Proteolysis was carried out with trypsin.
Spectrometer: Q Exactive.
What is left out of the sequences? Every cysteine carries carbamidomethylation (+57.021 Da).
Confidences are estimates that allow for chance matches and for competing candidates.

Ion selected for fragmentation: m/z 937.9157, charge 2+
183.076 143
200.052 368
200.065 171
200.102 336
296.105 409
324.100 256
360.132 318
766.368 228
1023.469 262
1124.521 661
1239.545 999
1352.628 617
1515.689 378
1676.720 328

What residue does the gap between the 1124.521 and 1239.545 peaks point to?
The peaks are 115.024 apart, matching aspartate (D) with residue mass 115.027.

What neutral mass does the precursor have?
Take the m/z, subtract 1.00728, multiply what remains by 2, and you get 1873.817 Da.

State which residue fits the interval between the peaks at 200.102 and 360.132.
A gap of 160.030 fits cysteine (C) with carbamidomethylation, residue mass 160.031.

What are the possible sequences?
AQCYLDTEQYEEAVR [0.99]

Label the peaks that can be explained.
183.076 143 b2-NH3+
200.052 368 none
200.065 171 none
200.102 336 b2+
296.105 409 internal CY-CO
324.100 256 internal CY
360.132 318 b3+
766.368 228 y6+
1023.469 262 y8+
1124.521 661 y9+
1239.545 999 y10+
1352.628 617 y11+
1515.689 378 y12+
1676.720 328 none